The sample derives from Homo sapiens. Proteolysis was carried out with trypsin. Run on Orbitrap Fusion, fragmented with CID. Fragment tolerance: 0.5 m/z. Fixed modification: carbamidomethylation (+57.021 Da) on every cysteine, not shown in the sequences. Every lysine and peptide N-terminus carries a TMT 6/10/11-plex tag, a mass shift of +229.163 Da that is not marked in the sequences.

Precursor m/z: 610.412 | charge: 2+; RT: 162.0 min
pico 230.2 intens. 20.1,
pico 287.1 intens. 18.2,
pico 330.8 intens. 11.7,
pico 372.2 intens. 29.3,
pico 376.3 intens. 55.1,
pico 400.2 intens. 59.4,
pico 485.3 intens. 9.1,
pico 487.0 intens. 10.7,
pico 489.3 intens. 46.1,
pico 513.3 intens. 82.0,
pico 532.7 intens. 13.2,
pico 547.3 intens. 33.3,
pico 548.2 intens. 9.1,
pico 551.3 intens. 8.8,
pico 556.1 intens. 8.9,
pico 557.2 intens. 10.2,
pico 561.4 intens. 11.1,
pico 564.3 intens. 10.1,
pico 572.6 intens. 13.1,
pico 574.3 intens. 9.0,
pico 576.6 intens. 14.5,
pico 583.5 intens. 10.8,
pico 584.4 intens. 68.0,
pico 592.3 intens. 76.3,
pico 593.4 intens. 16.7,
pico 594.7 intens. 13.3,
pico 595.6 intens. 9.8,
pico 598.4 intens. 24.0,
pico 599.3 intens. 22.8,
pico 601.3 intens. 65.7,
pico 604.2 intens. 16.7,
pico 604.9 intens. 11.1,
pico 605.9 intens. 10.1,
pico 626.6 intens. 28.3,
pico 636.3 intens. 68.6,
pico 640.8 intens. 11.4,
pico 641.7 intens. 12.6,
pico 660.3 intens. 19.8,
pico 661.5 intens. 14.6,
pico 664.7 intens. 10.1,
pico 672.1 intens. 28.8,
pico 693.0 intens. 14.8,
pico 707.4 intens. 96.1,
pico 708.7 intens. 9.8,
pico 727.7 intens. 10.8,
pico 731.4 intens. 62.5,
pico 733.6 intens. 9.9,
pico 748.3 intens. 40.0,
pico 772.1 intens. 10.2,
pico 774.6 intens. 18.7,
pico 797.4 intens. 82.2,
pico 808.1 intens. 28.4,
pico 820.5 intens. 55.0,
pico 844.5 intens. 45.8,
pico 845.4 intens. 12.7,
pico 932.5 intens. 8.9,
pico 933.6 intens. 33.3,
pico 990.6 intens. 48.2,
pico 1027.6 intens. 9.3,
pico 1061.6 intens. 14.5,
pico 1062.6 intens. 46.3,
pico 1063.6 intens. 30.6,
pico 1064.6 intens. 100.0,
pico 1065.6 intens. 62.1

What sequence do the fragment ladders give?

Taking the precursor at m/z 610.412 with its charge of 2+, we get a neutral mass of 1218.809 Da.

Start at 19.018 (water plus a proton) and follow the y series from the C-terminus:
y1 376.3: +357.3 = K(+229.16)
y2 489.3: +113.0 = L/I
y3 636.3: +147.0 = F
y4 707.4: +71.1 = A
y5 820.5: +113.1 = L/I
y6 933.6: +113.1 = L/I
Between the last y ion and the whole peptide (MH+): 286.2 = G with the terminal +229.16

b ladder, read from the N-terminal end, beginning with a proton (1.007):
b1 287.1: +286.1 = G with the terminal +229.16
b2 400.2: +113.1 = L/I
b3 513.3: +113.1 = L/I
b4 584.4: +71.1 = A
b5 731.4: +147.0 = F
b6 844.5: +113.1 = L/I
Remaining mass between the last b ion and MH+ - H2O: 357.3 = K(+229.16)

The match is GLLAFLK (calculated mass 1218.811 Da). Caveat: nothing in these steps tells L from I.

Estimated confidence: secure, 99%
Matched peaks: {"376.3": "y1", "489.3": "y2", "636.3": "y3", "707.4": "y4", "820.5": "y5", "933.6": "y6", "287.1": "b1", "400.2": "b2", "513.3": "b3", "584.4": "b4", "731.4": "b5", "844.5": "b6", "372.2": "a2", "485.3": "a3", "601.3": "precursor-H2O²⁺", "845.4": "b6 M+1"}